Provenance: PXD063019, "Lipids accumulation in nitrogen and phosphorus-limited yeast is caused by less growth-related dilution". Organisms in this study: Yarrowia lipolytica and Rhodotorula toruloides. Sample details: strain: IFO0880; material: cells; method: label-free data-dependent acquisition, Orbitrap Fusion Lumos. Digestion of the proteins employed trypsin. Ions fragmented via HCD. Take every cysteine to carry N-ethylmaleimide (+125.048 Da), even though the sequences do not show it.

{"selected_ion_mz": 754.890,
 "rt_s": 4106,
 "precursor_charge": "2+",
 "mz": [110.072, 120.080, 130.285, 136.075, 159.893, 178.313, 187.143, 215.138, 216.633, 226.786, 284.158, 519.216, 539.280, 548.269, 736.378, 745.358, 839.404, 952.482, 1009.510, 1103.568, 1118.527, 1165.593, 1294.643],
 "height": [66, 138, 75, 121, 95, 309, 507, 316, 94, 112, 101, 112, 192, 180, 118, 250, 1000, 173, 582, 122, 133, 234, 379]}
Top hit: TIEGVGLPGHPVEGF, probability 0.90
Calculated monoisotopic mass: 1507.7671 Da | Explained intensity: 70% | Backbone bonds with an ion: 6 of 14 | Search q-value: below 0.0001 | Peptide ends: one end was not made by the enzyme | Order not fixed by the main ion series: T1-I2, G4-V5, P8-H10, P11-F15
Ion assignments:
548.269,y5
839.404,y8
952.482,y9
1009.510,y10
1165.593,y12
1294.643,y13
215.138,b2
539.280,b6-H2O
187.143,a2
110.072,imm(H)
120.080,imm(F)